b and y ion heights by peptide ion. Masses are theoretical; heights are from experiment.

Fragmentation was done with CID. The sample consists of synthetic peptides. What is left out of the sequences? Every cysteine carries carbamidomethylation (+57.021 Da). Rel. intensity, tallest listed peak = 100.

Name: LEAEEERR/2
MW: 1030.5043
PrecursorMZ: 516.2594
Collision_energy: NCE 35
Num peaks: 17
175.119 26 y_1
243.134 15 b_2
314.171 17 b_3
331.220 58 y_2
359.678 4 y_5^2
395.196 100 y_6^2
429.204 3 b_7^2
443.214 12 b_4
459.717 20 y_7^2
460.263 14 y_3
572.256 10 b_5
589.305 6 y_4
701.299 16 b_6
718.348 1 y_5
789.385 9 y_6
857.400 16 b_7
918.428 3 y_7

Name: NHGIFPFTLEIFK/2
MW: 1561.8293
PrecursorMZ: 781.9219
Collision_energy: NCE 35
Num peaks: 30
252.109 20 b_2
294.181 6 y_2
309.131 22 b_3
407.206 4 b_7^2
407.265 4 y_3
422.215 31 b_4
449.258 1 y_7^2
514.272 2 b_9^2
536.308 5 y_4
569.283 31 b_5
571.318 2 y_9^2
578.793 6 b_10^2
635.335 3 b_11^2
649.392 4 y_5
656.371 1 y_11^2
666.336 2 b_6
724.900 34 y_12^2
750.440 15 y_6
813.404 3 b_7
897.508 3 y_7
914.452 2 b_8
994.561 83 y_8
1027.536 3 b_9
1141.629 100 y_9
1156.579 8 b_10
1254.713 19 y_10
1269.663 9 b_11
1311.735 85 y_11
1416.731 5 b_12
1448.794 1 y_12

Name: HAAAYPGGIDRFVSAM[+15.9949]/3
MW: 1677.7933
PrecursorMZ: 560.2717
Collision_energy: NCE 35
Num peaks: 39
166.053 4 y_1
209.103 1 b_2
237.090 3 y_2
280.140 1 b_3
306.150 1 b_6^2
324.122 18 y_3
334.661 1 b_7^2
351.178 1 b_4
363.172 1 b_8^2
363.684 1 y_6^2
419.714 1 b_9^2
421.197 1 y_7^2
423.191 1 y_4
477.227 1 b_10^2
477.739 1 y_8^2
506.250 1 y_9^2
514.241 3 b_5
534.761 1 y_10^2
555.278 1 b_11^2
570.259 1 y_5
583.287 2 y_11^2
611.294 1 b_6
628.812 5 b_12^2
664.819 1 y_12^2
668.315 2 b_7
678.346 100 b_13^2
700.337 1 y_13^2
721.862 18 b_14^2
725.337 5 b_8
726.360 2 y_6
735.856 1 y_14^2
757.381 36 b_15^2
771.375 1 y_15^2
838.421 1 b_9
841.387 3 y_7
953.448 1 b_10
954.471 1 y_8
1011.493 1 y_9
1068.514 1 y_10

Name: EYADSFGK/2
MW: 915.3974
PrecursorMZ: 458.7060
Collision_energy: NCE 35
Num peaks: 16
147.113 4 y_1
204.134 31 y_2
219.621 1 y_4^2
277.134 1 y_5^2
293.113 4 b_2
312.653 6 y_6^2
351.203 31 y_3
364.150 1 b_3
394.185 1 y_7^2
438.235 100 y_4
479.177 1 b_4
553.262 58 y_5
566.209 1 b_5
624.299 44 y_6
713.278 1 b_6
787.362 1 y_7

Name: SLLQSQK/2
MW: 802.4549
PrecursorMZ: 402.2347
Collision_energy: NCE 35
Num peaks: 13
147.113 4 y_1
201.123 34 b_2
275.171 1 y_2
302.177 12 y_5^2
314.207 11 b_3
358.719 2 y_6^2
362.203 12 y_3
442.266 4 b_4
490.262 26 y_4
529.298 1 b_5
603.346 100 y_5
657.357 4 b_6
716.430 1 y_6

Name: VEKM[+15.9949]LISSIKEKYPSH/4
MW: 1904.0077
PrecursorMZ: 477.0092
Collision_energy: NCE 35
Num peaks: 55
156.077 5 y_1
170.584 1 y_3^2
179.110 1 b_3^2
211.111 1 y_5^3
229.118 3 b_2
243.109 2 y_2
252.116 2 y_4^2
252.628 2 b_4^2
254.126 1 y_6^3
309.170 4 b_5^2
316.164 1 y_5^2
334.519 1 y_8^3
340.162 8 y_3
357.213 2 b_3
363.529 2 y_9^3
365.712 15 b_6^2
380.685 2 y_6^2
382.558 1 b_10^3
392.540 15 y_10^3
409.228 2 b_7^2
425.572 1 b_11^3
430.235 3 y_11^3
444.732 2 y_7^2
452.744 3 b_8^2
467.929 6 y_12^3
468.271 12 b_12^3
501.274 5 y_8^2
503.225 6 y_4
504.249 2 b_4
509.286 1 b_9^2
516.941 6 y_13^3
522.625 7 b_13^3
544.790 13 y_9^2
559.640 33 y_14^3
583.987 7 b_15^3
588.306 100 y_10^2
602.654 30 y_15^3
617.333 19 b_5
631.320 3 y_5
644.848 11 y_11^2
701.902 7 b_12^2
730.417 3 b_6
760.362 2 y_6
774.908 2 y_13^2
783.434 1 b_13^2
817.449 1 b_7
831.960 1 b_14^2
875.476 1 b_15^2
888.457 1 y_7
903.477 1 y_15^2
904.481 1 b_8
1001.541 1 y_8
1017.565 1 b_9
1175.605 1 y_10
1274.702 1 b_11

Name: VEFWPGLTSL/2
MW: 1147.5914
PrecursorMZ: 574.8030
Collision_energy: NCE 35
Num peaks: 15
219.134 3 y_2
229.118 4 b_2
320.182 12 y_3
376.187 8 b_3
433.266 1 y_4
490.287 4 y_5
562.266 65 b_4
587.340 100 y_6
659.319 3 b_5
716.340 1 b_6
773.419 4 y_7
829.424 22 b_7
920.488 1 y_8
930.472 5 b_8
1017.504 2 b_9

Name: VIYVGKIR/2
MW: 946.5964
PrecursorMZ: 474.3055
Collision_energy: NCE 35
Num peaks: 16
213.160 23 b_2
237.163 1 y_4^2
288.203 6 y_2
330.708 1 b_6^2
376.223 26 b_3
387.250 1 b_7^2
416.298 6 y_3
424.771 21 y_7^2
473.319 1 y_4
475.292 1 b_4
532.313 2 b_5
572.388 43 y_5
660.408 1 b_6
735.451 100 y_6
773.492 3 b_7
848.535 2 y_7

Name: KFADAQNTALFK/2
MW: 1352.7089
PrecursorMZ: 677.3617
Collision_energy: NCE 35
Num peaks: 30
276.171 14 b_2
294.181 35 y_2
331.169 1 b_6^2
347.200 8 y_6^2
347.208 8 b_3
407.265 13 y_3
411.229 2 y_7^2
438.714 4 b_8^2
446.748 2 y_8^2
462.235 42 b_4
474.233 3 b_9^2
478.302 10 y_4
504.261 11 y_9^2
530.775 3 b_10^2
533.272 9 b_5
579.350 12 y_5
604.309 3 b_11^2
613.314 15 y_11^2
661.330 10 b_6
693.393 19 y_6
775.373 4 b_7
821.452 22 y_7
876.421 6 b_8
892.489 94 y_8
947.458 19 b_9
1007.516 46 y_9
1060.542 68 b_10
1078.553 83 y_10
1207.611 35 b_11
1225.621 100 y_11

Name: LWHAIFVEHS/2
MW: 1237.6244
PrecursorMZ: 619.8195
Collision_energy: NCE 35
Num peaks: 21
243.109 10 y_2
300.171 8 b_2
311.179 9 b_5^2
366.190 2 y_6^2
372.151 6 y_3
434.247 1 b_7^2
437.230 29 b_3
470.238 100 y_8^2
471.220 34 y_4
498.769 2 b_8^2
508.267 21 b_4
563.277 46 y_9^2
567.298 81 b_9^2
731.372 31 y_6
768.419 9 b_6
802.409 46 y_7
867.488 8 b_7
939.468 37 y_8
996.530 14 b_8
1125.548 1 y_9
1133.589 1 b_9

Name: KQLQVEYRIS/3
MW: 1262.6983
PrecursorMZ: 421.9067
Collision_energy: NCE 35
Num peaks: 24
129.084 1 b_2^2
185.626 1 b_3^2
219.134 2 y_2
249.655 21 b_4^2
257.161 1 b_2
269.653 7 y_4^2
299.190 31 b_5^2
334.174 11 y_5^2
363.711 64 b_6^2
370.245 9 b_3
375.235 12 y_3
383.708 20 y_6^2
445.243 5 b_7^2
447.738 5 y_7^2
498.303 53 b_4
504.280 5 y_8^2
523.293 9 b_8^2
538.298 100 y_4
568.309 1 y_9^2
579.835 21 b_9^2
597.372 26 b_5
667.341 46 y_5
726.414 4 b_6
766.409 9 y_6